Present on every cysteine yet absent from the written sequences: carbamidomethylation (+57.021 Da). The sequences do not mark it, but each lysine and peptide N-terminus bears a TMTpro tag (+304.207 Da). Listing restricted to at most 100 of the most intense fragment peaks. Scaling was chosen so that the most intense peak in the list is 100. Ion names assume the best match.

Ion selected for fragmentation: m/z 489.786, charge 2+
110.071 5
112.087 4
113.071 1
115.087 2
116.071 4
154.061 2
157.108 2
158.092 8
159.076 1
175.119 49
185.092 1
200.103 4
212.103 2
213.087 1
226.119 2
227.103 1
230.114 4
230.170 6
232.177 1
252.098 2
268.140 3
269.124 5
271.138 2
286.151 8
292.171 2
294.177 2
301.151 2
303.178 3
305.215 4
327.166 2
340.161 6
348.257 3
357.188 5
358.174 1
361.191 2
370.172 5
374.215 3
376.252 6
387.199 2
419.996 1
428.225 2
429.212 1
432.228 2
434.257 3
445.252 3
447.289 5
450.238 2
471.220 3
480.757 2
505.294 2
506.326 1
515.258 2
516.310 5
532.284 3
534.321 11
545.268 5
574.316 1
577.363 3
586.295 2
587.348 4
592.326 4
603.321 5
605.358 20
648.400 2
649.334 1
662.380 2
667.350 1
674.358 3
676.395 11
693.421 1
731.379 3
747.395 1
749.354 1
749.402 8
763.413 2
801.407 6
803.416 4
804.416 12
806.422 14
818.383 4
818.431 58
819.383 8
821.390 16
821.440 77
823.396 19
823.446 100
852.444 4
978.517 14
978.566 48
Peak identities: 175.119 y1 +R, 303.178 y2 +Q, 374.215 y3 +A, 445.252 y4 +A, 532.284 y5 +S, 603.321 y6 +A, 376.252 b1 +A, 447.289 b2 +A, 534.321 b3 +S, 605.358 b4 +A, 676.395 b5 +A, 157.108 y1-H2O, 158.092 y1-NH3, 286.151 y2-NH3, 357.188 y3-NH3, 428.225 y4-NH3, 515.258 y5-NH3, 586.295 y6-NH3, 516.310 b3-H2O, 587.348 b4-H2O, 348.257 a1, 506.326 a3, 577.363 a4, 648.400 a5, 978.566 parent, 212.103 internal ASA-H2O, 230.114 internal ASA, 271.138 internal AAQ, 301.151 internal ASAA, 358.174 internal SAAQ, 112.087 imm R-NH3, 305.215 cleaved tag
Suggested sequence: AASAAQR
Match probability: 99%
PTMs: only the fixed ones
Monoisotopic mass: 977.5579 Da
Explained intensity: 34%
Bond coverage: 6 of 6
Species: Mus musculus
Order taken from the database: none

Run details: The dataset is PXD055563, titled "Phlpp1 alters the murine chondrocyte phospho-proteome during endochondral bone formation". This sample is of Mus musculus origin. Sample details: material: chondrocytes; extract: total protein (unenriched); fraction: 07. Digestion of the proteins employed trypsin. For these measurements the instrument was Orbitrap Fusion Lumos.